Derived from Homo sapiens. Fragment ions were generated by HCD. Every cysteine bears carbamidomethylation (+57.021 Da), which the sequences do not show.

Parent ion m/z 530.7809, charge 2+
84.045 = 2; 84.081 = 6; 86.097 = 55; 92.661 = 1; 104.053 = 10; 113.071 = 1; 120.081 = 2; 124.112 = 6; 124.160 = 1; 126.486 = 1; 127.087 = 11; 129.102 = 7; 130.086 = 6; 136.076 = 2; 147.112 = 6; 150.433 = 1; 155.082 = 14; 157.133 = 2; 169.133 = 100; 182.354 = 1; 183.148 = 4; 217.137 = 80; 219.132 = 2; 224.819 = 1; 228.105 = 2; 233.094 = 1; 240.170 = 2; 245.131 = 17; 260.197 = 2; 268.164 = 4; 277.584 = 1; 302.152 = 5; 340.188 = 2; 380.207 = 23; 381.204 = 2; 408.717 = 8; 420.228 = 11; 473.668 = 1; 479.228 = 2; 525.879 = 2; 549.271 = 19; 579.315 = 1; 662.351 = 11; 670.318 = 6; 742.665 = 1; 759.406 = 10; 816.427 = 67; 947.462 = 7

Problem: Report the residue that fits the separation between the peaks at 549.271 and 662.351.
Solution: That is a gap of 113.080, so it matches leucine or isoleucine (L/I) (residue mass 113.084).

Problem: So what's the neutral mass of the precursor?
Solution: From (m/z − 1.00728) × 2 we get 1059.547 Da.

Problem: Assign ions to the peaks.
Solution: 147.112 -> y1 +K, 260.197 -> y2 +L, 420.228 -> y3 +C, 549.271 -> y4 +E, 662.351 -> y5 +I, 759.406 -> y6 +P, 380.207 -> y6++, 816.427 -> y7 +G, 408.717 -> y7++, 947.462 -> y8 +M, 245.131 -> b2 +LM, 302.152 -> b3 +G, 129.102 -> y1-H2O, 130.086 -> y1-NH3, 217.137 -> a2, 127.087 -> internal-GP-CO, 155.082 -> internal-GP, 268.164 -> internal-GPI, 340.188 -> internal-PIE, 84.045 -> immonium E-H2O, 84.081 -> immonium K-NH3, 86.097 -> immonium L/I, 104.053 -> immonium M

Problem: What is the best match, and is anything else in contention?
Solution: LMGPIECLK, 0.99

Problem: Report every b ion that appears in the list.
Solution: b2 and b3.

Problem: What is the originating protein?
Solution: Nck-associated protein 1-like (NCKAP1L, P55160), residues 936 to 944.

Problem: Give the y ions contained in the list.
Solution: y1, y2, y3, y4, y5, y6, y7 and y8.

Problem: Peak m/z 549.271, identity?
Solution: It is y4 at m/z 549.271: the last 4 residues (ECLK), charge 1+.